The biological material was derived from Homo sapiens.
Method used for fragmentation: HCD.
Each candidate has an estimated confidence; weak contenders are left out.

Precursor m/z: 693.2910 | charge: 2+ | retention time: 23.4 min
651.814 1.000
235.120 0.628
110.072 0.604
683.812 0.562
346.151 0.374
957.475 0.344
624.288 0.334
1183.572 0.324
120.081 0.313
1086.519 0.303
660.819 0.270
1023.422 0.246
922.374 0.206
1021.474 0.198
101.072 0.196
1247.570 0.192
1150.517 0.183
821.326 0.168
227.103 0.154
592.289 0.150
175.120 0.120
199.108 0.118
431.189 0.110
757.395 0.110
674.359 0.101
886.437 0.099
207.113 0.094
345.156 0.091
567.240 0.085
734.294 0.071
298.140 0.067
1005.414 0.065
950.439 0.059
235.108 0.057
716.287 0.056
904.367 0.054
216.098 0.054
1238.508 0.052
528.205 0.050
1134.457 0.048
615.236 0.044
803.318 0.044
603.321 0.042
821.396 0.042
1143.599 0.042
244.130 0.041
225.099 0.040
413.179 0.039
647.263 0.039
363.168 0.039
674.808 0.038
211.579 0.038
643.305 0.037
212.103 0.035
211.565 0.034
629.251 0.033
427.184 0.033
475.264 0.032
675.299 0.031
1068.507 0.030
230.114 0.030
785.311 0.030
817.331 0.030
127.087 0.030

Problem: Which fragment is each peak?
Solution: 431.189: y4, 647.263: y6, 734.294: y7, 821.326: y8, 922.374: y9, 1023.422: y10, 1238.508: y12, 235.108: b2, 363.168: b3, 413.179: y4-H2O, 629.251: y6-H2O, 716.287: y7-H2O, 803.318: y8-H2O, 904.367: y9-H2O, 1005.414: y10-H2O, 1134.457: y11-NH3, 567.240: y11-H2O^2, 345.156: b3-H2O, 207.113: a2, 101.072: immonium Q, 110.072: immonium H, 120.081: immonium F

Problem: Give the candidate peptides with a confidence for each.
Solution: FSQTTSSSQ(deam)HSST, 90%
Another precursor seems to contribute: HPEAEM(ox)AQNSVR (2+), giving 175.120: y1, 235.120: b2, 475.264: y4, 603.321: y5, 674.359: y6, 821.396: y7, 950.439: y8, 1021.474: y9, 1150.517: y10, 1247.570: y11